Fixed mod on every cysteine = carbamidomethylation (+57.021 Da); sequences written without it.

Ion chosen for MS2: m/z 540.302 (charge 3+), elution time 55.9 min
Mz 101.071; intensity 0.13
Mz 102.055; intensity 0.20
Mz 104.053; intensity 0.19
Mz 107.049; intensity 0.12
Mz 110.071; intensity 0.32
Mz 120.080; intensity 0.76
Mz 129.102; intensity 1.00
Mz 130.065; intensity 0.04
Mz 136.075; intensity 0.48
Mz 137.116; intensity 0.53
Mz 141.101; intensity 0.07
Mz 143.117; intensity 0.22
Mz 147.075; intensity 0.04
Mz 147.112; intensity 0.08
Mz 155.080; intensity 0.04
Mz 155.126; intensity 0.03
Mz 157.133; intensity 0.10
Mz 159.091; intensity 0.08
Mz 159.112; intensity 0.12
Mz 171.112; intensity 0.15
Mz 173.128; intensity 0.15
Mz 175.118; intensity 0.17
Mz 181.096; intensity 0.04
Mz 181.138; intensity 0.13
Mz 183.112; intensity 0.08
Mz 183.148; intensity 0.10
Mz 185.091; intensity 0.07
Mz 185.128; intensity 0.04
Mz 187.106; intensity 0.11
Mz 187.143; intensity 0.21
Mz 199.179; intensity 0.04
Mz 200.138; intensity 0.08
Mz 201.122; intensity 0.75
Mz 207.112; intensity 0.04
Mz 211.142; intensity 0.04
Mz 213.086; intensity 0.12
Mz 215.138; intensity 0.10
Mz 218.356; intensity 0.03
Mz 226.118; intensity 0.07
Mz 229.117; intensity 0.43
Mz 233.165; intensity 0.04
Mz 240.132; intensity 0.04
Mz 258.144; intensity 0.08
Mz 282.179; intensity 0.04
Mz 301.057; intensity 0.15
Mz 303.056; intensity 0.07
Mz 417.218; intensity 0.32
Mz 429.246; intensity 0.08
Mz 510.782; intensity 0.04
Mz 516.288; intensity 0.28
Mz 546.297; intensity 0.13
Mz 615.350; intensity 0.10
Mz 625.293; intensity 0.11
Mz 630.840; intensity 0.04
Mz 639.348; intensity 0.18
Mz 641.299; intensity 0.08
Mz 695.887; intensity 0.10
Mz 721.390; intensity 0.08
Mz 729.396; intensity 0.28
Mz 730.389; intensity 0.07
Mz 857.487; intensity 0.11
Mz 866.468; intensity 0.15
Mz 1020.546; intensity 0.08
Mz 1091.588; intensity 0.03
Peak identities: a2 = 201.122; imm. Y = 136.075; b2 = 229.117; y4 = 417.218; y5 = 516.288; y7 = 729.396; y12²⁺ = 639.348; y1 = 175.118; imm. Q = 101.071; y10²⁺ = 546.297; y8 = 857.487; y13²⁺ = 695.887; y6 = 615.350; y9 = 1020.546; y8²⁺ = 429.246; internal-SVA = 258.144; y9²⁺ = 510.782; internal-SVA-H2O = 240.132; y12-NH3²⁺ = 630.840; y10 = 1091.588
Rank 1: N(deam)LLSVAYKNVVGGQR (0.99)
PTMs: deamidation on N1
Molecular formula: C71H119N21O22
Order not shown by the fragments: N1-L2, S4-V5, G12-Q14

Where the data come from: The sample derives from Homo sapiens. Experimental condition: material: cell lysate; method: SILAC, Q Exactive; silac pair: MCF-10A vs MCF-7. The protease used was trypsin. Spectra were acquired by HCD fragmentation.